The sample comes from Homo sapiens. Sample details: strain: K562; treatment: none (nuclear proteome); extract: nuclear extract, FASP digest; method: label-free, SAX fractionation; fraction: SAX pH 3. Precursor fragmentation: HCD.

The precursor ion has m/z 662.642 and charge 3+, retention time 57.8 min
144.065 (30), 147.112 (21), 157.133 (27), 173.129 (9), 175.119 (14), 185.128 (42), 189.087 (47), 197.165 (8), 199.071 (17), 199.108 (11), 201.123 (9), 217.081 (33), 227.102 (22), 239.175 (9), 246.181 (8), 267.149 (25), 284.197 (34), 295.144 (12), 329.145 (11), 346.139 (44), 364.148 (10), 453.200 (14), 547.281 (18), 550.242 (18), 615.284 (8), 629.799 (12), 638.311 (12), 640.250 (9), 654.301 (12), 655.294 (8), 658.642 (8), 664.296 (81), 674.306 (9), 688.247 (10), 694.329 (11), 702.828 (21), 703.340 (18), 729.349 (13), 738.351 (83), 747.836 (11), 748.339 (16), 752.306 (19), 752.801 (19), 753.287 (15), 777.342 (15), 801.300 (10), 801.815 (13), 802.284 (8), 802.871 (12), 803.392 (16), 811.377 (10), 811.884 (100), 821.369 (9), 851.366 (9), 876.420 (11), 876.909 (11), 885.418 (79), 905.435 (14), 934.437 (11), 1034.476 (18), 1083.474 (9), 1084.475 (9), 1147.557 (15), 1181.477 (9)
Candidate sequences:
1) DTFFAEQIEKDDREDK (99%)
Explained intensity: 50%; Bonds covered: 11 of 15
Annotation:
811.884 → y13++
738.351 → y12++
885.418 → y14++
189.087 → a2
346.139 → b3-H2O
217.081 → b2
267.149 → FF-CO internal
147.112 → y1
702.828 → y11++
1034.476 → y8
547.281 → y4
199.071 → b2-H2O
1147.557 → y9
777.342 → y6
905.435 → y7
729.349 → y12-H2O++
295.144 → FF internal
629.799 → y10-NH3++
638.311 → y10++
329.145 → AEQ internal
876.420 → y14-H2O++
876.909 → y14-NH3++
364.148 → b3